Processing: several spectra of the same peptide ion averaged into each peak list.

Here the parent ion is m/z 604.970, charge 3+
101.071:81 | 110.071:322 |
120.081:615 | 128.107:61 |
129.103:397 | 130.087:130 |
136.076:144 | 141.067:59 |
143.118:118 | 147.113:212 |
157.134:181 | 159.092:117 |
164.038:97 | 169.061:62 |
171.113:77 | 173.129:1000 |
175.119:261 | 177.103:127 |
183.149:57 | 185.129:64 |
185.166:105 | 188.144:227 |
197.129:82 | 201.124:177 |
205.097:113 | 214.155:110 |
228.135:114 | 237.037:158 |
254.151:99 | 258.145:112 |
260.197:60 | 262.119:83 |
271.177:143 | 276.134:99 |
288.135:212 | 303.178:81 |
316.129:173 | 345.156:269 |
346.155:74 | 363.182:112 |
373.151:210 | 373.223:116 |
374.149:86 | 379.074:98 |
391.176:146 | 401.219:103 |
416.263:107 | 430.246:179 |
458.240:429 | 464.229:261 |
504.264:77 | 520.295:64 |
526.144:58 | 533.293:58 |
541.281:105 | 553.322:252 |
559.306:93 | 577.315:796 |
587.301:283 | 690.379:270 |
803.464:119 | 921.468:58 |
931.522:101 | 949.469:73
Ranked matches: {"[Benzoyl]-SIGVC[Carbamidomethyl]NFQIHHLQR": "near certain, 99%"}
Chemical formula: C81H121N25O21S
Bond coverage: 8 of 13
Protein match: Methylglyoxal reductase DkgA (dkgA, Q46857)
Protein positions: 134-147
Matched peaks:
101.071:81 [imm. Q] | 110.071:322 [imm. H] |
120.081:615 [imm. F] | 128.107:61 [unknown] |
129.103:397 [unknown] | 130.087:130 [unknown] |
136.076:144 [unknown] | 141.067:59 [unknown] |
143.118:118 [unknown] | 147.113:212 [unknown] |
157.134:181 [unknown] | 159.092:117 [unknown] |
164.038:97 [unknown] | 169.061:62 [unknown] |
171.113:77 [unknown] | 173.129:1000 [unknown] |
175.119:261 [y1] | 177.103:127 [unknown] |
183.149:57 [unknown] | 185.129:64 [unknown] |
185.166:105 [unknown] | 188.144:227 [unknown] |
197.129:82 [unknown] | 201.124:177 [unknown] |
205.097:113 [unknown] | 214.155:110 [unknown] |
228.135:114 [unknown] | 237.037:158 [unknown] |
254.151:99 [unknown] | 258.145:112 [unknown] |
260.197:60 [unknown] | 262.119:83 [unknown] |
271.177:143 [unknown] | 276.134:99 [unknown] |
288.135:212 [unknown] | 303.178:81 [y2] |
316.129:173 [unknown] | 345.156:269 [unknown] |
346.155:74 [unknown] | 363.182:112 [unknown] |
373.151:210 [unknown] | 373.223:116 [unknown] |
374.149:86 [unknown] | 379.074:98 [unknown] |
391.176:146 [unknown] | 401.219:103 [unknown] |
416.263:107 [y3] | 430.246:179 [unknown] |
458.240:429 [unknown] | 464.229:261 [unknown] |
504.264:77 [unknown] | 520.295:64 [unknown] |
526.144:58 [unknown] | 533.293:58 [unknown] |
541.281:105 [y13(3+)] | 553.322:252 [y4] |
559.306:93 [unknown] | 577.315:796 [unknown] |
587.301:283 [unknown] | 690.379:270 [y5] |
803.464:119 [y6] | 921.468:58 [unknown] |
931.522:101 [y7] | 949.469:73 [unknown]

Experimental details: The sample under study is from Escherichia coli. Fragmentation was carried out by HCD.